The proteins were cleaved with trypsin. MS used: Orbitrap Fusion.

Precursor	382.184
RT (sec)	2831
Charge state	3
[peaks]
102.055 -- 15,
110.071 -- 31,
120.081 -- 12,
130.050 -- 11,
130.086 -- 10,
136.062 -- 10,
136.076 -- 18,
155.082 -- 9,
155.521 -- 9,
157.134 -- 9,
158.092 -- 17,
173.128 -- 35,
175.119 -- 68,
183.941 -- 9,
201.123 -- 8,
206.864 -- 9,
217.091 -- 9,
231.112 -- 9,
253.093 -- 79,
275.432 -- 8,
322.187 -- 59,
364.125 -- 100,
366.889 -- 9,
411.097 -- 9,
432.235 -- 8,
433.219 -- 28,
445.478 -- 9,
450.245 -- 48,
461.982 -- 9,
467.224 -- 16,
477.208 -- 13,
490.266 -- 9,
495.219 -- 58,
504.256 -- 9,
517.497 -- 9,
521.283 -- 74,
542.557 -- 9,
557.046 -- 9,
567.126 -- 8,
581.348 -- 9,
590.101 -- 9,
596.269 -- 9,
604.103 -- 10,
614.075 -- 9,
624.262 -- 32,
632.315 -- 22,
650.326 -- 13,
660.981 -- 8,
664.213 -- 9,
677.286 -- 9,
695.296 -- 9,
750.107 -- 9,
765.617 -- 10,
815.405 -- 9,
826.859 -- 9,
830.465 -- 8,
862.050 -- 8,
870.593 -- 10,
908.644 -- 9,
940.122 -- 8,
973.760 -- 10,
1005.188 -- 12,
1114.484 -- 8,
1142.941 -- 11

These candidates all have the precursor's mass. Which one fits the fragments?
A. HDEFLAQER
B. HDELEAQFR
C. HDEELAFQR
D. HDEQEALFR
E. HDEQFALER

Chosen: B (HDELEAQFR).

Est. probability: 0.99
Annotated peaks:
mz,ion
364.13,b3-H2O
253.09,b2
521.28,y4
175.12,y1
322.19,y2
495.22,b4
450.25,y3
624.26,b5
110.07,imm H
433.22,y3-NH3
632.32,y5-H2O
158.09,y1-NH3
467.22,a4
102.06,imm E
477.21,b4-H2O
650.33,y5
120.08,imm F
504.26,y4-NH3
596.27,a5
695.30,b6
677.29,b6-H2O
432.24,y3-H2O